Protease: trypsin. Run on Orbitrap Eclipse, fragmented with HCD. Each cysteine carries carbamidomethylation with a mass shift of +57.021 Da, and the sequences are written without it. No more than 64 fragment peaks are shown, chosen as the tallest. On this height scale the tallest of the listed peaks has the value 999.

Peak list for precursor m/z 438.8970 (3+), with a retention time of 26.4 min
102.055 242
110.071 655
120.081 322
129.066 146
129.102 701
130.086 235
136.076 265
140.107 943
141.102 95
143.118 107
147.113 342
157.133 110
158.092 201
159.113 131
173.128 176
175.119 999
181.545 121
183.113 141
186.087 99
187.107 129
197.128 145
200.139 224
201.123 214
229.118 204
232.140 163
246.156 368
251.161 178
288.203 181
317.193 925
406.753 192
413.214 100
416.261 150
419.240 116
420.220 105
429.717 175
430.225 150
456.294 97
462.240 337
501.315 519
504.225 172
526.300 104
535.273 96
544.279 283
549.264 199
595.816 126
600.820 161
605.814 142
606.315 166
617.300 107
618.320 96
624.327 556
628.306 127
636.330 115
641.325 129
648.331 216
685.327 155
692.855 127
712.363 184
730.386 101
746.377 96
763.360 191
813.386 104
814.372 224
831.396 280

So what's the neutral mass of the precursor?
Subtract 1.00728 from the m/z and multiply the result by 3: 1313.669 Da.

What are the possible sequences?
NLREDGEK[Propionyl]AAR
Conf.: 90%

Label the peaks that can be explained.
m/z 175.12: y(1)+
m/z 246.16: y(2)+
m/z 317.19: y(3)+
m/z 501.32: y(4)+
m/z 251.16: y(4)++
m/z 544.28: y(9)++
m/z 600.82: y(10)++
m/z 628.31: b(5)+
m/z 685.33: b(6)+
m/z 814.37: b(7)+
m/z 535.27: b(9)++
m/z 158.09: y(1)-NH3+
m/z 200.14: a(2)+
m/z 102.06: imm E

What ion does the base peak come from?
The ion at m/z 175.119 is y(1)+, corresponding to the last residue (R), charge 1+.

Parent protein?
Guanine nucleotide-binding protein G(i) subunit alpha-1 (GNAI1, P63096, Homo sapiens), residues 22 to 32 (shared; other genes: 1).